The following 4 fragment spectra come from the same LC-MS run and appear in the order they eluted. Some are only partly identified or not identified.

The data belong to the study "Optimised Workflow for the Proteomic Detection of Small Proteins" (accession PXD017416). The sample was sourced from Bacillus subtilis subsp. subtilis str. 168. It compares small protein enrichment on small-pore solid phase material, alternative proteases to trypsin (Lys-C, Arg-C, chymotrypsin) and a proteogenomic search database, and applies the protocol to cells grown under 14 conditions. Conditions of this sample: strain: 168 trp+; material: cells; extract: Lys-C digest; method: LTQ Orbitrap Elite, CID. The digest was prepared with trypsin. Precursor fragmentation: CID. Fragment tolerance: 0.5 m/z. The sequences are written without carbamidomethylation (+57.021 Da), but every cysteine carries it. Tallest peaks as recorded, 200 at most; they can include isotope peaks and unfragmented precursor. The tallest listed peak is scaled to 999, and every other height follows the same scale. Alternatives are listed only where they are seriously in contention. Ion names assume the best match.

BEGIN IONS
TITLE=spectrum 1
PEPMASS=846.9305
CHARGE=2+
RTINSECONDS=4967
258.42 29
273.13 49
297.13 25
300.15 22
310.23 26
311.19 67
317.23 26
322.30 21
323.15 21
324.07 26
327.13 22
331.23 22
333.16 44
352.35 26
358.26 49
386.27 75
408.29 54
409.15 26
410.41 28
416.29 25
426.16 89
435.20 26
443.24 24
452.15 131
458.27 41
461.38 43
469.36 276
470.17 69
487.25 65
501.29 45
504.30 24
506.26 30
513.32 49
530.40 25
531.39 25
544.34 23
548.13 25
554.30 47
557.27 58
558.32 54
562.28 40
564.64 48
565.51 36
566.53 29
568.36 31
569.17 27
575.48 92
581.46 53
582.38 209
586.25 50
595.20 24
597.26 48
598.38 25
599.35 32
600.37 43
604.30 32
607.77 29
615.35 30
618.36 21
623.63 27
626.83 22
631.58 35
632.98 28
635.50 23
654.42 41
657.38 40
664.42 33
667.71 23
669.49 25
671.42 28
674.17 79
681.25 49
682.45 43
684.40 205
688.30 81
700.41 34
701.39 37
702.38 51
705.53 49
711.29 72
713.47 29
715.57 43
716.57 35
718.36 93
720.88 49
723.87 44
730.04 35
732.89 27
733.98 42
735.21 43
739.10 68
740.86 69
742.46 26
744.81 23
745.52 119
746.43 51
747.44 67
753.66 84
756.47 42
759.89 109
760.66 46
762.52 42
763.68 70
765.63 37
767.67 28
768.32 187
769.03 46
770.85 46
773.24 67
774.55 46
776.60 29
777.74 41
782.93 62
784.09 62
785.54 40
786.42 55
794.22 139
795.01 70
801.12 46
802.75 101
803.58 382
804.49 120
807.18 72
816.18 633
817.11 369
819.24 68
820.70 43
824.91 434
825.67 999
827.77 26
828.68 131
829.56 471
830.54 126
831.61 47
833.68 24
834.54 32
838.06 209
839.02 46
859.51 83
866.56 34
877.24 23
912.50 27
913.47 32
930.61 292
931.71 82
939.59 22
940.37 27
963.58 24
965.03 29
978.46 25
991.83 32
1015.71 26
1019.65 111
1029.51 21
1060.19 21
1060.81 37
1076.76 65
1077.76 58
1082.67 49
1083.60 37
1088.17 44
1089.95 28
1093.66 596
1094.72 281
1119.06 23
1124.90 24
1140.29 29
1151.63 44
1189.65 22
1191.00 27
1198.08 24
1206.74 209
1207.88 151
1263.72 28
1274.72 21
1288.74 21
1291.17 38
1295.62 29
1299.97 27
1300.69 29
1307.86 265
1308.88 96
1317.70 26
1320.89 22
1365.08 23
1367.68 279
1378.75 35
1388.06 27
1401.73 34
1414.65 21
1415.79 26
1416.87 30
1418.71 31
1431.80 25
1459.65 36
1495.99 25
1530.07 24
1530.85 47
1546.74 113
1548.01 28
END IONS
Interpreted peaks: y4 at 461.38, y5 at 575.48, y7 at 745.52, y8 at 859.51, y9 at 930.61, y10 at 1093.66, y11 at 1206.74, y12 at 1307.86, y14^2+ at 768.32, b2 at 273.13, b3 at 386.27, b4 at 487.25, b5 at 600.37, b7 at 834.54, b9 at 1019.65, b13 at 1431.80, b14 at 1546.74, b4-H2O at 469.36, b5-H2O at 582.38, a3 at 358.26, prec-H2O^2+ at 838.06, b4-H2O isotope at 470.17, y9 isotope at 931.71, y10 isotope at 1094.72, y11 isotope at 1207.88, y12 isotope at 1308.88
Proposed sequence: (+43.01)-DNLTLYANAVNKADK
Chance of being right: 0.70

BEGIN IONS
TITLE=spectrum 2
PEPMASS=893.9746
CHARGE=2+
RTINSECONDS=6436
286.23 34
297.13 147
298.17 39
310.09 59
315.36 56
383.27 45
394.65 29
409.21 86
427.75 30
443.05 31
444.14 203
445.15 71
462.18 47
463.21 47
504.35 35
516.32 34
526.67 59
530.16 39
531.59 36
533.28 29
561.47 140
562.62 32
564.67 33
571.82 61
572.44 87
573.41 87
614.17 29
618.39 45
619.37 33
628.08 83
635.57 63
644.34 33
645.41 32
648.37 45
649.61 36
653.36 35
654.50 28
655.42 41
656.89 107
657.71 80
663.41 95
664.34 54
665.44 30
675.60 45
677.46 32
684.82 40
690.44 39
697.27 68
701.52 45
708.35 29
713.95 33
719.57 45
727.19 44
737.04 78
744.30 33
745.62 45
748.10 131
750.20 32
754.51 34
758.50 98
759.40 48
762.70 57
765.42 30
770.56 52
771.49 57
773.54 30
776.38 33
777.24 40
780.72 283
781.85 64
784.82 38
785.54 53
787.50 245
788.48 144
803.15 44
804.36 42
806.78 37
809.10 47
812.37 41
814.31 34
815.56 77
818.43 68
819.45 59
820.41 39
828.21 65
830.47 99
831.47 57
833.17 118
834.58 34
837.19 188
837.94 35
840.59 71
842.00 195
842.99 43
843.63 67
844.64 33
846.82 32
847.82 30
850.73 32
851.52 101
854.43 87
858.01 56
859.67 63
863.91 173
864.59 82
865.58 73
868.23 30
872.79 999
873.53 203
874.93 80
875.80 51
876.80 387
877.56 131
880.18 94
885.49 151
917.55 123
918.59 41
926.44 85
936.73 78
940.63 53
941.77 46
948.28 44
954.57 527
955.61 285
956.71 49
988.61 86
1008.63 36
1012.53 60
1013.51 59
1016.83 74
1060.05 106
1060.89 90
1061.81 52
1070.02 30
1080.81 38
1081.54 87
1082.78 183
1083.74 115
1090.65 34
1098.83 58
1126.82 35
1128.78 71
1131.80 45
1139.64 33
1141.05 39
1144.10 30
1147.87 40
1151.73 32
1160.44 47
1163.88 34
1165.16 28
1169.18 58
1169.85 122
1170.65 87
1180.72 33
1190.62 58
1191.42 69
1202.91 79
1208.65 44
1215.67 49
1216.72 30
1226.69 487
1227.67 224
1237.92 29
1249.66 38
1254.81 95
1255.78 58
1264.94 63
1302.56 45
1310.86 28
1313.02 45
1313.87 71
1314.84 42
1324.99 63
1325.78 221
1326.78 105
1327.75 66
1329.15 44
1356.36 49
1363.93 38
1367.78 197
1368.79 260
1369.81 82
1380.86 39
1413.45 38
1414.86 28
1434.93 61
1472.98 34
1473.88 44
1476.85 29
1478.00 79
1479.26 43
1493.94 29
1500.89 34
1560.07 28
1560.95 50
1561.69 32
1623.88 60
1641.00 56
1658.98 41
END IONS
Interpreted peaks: y3 at 409.21, y4 at 572.44, y5 at 701.52, y6 at 758.50, y8 at 954.57, y9 at 1082.78, y10 at 1169.85, y11 at 1226.69, y12 at 1325.78, y12^2+ at 663.41, y13 at 1472.98, y14^2+ at 780.72, y15^2+ at 837.19, b3 at 315.36, b5 at 561.47, b6 at 618.39, b12 at 1215.67, b14 at 1478.00, b15 at 1641.00, y10-H2O at 1151.73, b3-H2O at 297.13, b4-H2O at 444.14, b8-H2O at 815.56, b15-NH3 at 1623.88, a7 at 677.46, b4-H2O isotope at 445.15, b5 isotope at 562.62, y6 isotope at 759.40, y8 isotope at 955.61, y9 isotope at 1083.74, y10 isotope at 1170.65, b12 isotope at 1216.72, y11 isotope at 1227.67, y12 isotope at 1326.78
Proposed sequence: (+43.01)-AISFVGSKPVGEYVYK
Chance of being right: 0.85
Elemental formula: C84H127N19O24
Precursor mass error: +2.5 ppm
Backbone bonds with an ion: 14 of 15

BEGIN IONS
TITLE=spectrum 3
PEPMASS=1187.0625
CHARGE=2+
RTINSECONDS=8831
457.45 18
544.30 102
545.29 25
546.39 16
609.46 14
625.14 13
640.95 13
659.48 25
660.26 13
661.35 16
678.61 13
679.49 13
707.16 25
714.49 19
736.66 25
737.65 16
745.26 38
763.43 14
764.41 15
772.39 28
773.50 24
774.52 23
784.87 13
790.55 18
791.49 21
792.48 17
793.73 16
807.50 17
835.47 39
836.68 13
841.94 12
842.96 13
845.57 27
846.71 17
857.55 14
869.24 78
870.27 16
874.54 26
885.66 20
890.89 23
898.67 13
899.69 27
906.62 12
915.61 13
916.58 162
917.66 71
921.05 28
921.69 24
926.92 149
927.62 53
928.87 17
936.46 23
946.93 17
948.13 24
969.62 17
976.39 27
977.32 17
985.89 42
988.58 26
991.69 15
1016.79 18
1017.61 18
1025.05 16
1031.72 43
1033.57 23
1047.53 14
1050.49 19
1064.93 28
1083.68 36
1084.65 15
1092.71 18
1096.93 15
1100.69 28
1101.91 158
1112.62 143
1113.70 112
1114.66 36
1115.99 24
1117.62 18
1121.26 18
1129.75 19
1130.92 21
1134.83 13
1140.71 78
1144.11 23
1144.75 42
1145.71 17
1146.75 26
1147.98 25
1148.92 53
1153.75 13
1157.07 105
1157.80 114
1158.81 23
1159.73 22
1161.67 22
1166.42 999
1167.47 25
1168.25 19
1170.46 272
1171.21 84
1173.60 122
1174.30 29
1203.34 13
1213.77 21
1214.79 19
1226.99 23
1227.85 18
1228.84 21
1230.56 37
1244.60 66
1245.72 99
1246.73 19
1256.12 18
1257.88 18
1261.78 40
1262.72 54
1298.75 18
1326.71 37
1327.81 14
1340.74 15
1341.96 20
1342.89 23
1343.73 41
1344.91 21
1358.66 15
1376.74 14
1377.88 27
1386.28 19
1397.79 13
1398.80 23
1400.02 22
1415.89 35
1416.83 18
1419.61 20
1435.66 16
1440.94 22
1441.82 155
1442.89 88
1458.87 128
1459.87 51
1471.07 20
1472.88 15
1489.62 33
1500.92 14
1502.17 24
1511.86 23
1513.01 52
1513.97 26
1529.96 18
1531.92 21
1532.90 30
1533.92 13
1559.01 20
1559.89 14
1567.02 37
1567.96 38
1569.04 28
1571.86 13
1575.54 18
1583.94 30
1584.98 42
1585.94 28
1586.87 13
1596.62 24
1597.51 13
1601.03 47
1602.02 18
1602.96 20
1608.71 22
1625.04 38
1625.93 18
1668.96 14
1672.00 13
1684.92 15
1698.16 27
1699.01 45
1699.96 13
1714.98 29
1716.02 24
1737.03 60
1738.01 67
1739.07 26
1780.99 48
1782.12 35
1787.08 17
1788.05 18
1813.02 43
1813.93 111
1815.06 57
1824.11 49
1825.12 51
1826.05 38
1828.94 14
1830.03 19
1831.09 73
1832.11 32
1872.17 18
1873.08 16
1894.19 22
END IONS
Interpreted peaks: y4 at 544.30, y5 at 659.48, y6 at 772.39, y9 at 1112.62, y15^2+ at 926.92, b8 at 1033.57, b10-NH3 at 1244.60, y4 isotope at 545.29, y9 isotope at 1113.70
Proposed sequence: (+43.01)-EAYDREPELDNLLLDSYFK
Chance of being right: 0.35

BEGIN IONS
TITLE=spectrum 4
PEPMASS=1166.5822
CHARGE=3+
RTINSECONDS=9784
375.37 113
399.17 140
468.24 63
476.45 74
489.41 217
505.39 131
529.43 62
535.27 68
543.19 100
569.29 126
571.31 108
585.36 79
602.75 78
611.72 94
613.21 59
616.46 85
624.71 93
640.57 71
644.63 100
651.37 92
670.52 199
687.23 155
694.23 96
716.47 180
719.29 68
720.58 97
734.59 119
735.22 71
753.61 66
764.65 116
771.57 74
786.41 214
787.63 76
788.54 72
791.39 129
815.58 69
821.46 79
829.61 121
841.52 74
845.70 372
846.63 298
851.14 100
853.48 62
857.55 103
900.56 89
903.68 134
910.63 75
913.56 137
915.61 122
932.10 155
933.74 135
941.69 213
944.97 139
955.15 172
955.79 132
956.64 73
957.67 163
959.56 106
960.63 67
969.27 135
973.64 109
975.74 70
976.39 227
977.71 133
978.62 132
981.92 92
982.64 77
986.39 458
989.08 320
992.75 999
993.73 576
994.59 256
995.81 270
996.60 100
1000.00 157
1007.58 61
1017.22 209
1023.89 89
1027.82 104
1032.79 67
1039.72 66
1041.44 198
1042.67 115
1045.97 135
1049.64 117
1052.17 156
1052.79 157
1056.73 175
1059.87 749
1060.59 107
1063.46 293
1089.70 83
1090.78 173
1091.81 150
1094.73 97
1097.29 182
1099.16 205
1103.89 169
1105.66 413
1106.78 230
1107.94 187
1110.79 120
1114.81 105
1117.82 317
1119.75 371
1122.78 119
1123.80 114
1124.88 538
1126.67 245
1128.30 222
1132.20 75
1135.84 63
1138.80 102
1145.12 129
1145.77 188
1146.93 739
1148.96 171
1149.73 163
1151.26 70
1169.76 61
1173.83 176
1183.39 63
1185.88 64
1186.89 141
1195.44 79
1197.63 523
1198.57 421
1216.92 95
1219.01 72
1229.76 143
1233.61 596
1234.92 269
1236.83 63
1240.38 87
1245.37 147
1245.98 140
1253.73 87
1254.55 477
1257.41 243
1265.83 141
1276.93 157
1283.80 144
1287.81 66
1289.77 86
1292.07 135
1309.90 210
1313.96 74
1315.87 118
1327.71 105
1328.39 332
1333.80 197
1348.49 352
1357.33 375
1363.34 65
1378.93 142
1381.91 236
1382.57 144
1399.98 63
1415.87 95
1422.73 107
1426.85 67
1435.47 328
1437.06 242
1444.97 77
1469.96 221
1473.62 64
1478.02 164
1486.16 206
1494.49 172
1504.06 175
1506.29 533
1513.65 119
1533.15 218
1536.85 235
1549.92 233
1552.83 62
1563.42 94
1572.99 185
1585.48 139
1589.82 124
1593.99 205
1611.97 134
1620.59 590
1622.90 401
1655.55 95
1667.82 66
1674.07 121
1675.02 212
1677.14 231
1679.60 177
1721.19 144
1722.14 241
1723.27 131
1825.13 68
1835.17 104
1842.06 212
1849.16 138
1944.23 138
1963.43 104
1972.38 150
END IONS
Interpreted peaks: y3 at 375.37, y4 at 489.41, y6 at 716.47, y7 at 845.70, y8 at 992.75, y9 at 1105.66, y11 at 1233.61, b5 at 529.43, b8 at 786.41, b14 at 1572.99, b17 at 1842.06, b18^2+ at 986.39, b19^2+ at 1059.87, b23^2+ at 1253.73, y5-NH3 at 585.36, y8 isotope at 993.73, y9 isotope at 1106.78
Proposed sequence: (+43.01)-VIGDTTGVFQNIFHTPAEFFAGIFENINDLK
Chance of being right: 0.35